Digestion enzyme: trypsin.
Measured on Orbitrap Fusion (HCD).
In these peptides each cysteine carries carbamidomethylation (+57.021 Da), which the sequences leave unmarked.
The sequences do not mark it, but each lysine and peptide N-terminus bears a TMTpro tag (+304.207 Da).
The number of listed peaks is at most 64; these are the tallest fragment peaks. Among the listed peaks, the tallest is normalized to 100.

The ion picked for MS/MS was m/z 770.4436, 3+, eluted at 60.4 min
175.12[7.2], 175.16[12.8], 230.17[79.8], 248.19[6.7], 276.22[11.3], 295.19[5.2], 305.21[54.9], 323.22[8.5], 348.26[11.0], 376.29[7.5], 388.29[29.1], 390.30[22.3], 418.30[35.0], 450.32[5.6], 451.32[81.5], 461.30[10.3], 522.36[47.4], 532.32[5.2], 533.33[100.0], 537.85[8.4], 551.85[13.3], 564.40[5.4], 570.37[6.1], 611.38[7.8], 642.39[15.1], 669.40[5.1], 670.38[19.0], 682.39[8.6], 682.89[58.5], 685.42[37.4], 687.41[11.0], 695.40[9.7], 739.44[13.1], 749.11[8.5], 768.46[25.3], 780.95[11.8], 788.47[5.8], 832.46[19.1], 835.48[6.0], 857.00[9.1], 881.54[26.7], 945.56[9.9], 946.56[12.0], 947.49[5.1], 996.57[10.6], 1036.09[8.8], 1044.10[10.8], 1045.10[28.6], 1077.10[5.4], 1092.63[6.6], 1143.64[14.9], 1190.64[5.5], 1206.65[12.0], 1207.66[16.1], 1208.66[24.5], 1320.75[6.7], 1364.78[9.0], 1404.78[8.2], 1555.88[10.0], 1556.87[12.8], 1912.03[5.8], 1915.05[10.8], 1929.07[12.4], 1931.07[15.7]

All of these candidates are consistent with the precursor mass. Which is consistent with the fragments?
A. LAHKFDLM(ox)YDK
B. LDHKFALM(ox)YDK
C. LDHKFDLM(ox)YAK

(C)
Matched b and y ions per candidate: 2 for A, 6 for B and 11 for C.

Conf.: very high
Assigned peaks: 533.33 b2; 451.32 y1; 682.89 b6^2+; 305.21 intact tag; 522.36 y2; 685.42 y3; 418.30 b1; 881.54 y5-CH4SO; 768.46 y4-CH4SO; 390.30 a1; 832.46 y4; 670.38 b3; 642.39 a3; 1143.64 y7-CH4SO; 551.85 b4^2+; 739.44 b7^2+; 996.57 y6-CH4SO; 695.40 KFD internal; 1364.78 b6; 749.11 precursor-CH4SO^3+; 570.37 HK internal